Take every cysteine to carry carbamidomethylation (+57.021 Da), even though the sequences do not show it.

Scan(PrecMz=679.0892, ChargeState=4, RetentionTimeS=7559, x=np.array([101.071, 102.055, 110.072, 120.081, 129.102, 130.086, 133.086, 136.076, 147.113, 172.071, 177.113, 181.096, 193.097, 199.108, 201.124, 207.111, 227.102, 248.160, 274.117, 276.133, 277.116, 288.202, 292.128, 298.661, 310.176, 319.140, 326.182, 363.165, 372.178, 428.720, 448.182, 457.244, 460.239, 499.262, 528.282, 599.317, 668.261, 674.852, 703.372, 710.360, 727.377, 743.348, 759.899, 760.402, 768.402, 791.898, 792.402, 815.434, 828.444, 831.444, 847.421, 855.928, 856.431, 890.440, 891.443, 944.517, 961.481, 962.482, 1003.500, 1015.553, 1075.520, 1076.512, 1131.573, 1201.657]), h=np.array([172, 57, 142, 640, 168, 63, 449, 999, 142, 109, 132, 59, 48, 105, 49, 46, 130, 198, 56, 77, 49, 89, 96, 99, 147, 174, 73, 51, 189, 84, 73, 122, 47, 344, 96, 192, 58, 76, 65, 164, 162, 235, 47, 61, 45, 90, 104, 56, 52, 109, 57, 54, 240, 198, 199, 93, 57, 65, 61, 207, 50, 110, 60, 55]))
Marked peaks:
imm Q 101.071
imm F 120.081
y1-H2O+ 129.102
y1-NH3+ 130.086
imm Y 136.076
y1+ 147.113
y2+ 248.160
FQ internal 276.133
QY internal 292.128
b5++ 298.661
QYA internal 363.165
b6++ 372.178
b7++ 428.720
y4+ 460.239
b4+ 499.262
y5-NH3+ 599.317
y12++ 674.852
y6+ 703.372
y13++ 710.360
b6+ 743.348
y14-CH4SO++ 759.899
y14-CH4SO++ 13C 760.402
y14++ 791.898
y14++ 13C 792.402
a7+ 828.444
y15-NH3++ 847.421
y15++ 855.928
b7+ 856.431
y8+ 944.517
b8+ 1003.500
y9+ 1015.553
y11+ 1201.657
Peptide: DRLNPM(ox)LFQYAM(ox)SVAIQSRPDTK
P(correct): 0.99
Mods: oxidation on M6 and oxidation on M12 | Molecular formula: C117H189N33O37S2 | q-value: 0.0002 | Neutral mass: 2712.328 Da
Looks chimeric with: NGFEYGYQNAYQAAFYK (3+), giving b2+ 172.071, y2+ 310.176, b3+ 319.140, b4+ 448.182, y3+ 457.244, y4+ 528.282, y6+ 727.377, y7+ 890.440, y8+ 961.481, y9+ 1075.520

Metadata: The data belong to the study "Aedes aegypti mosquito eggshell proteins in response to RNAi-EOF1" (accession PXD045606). Sampled organism(s): Aedes aegypti aegypti. Conditions of this sample: material: eggshell from mature ovarian follicles; extract: 6 M guanidine hydrochloride extraction, gel band; time: 4 days after blood meal. The protein sample was treated with trypsin for digestion. Instrument = Q Exactive Plus.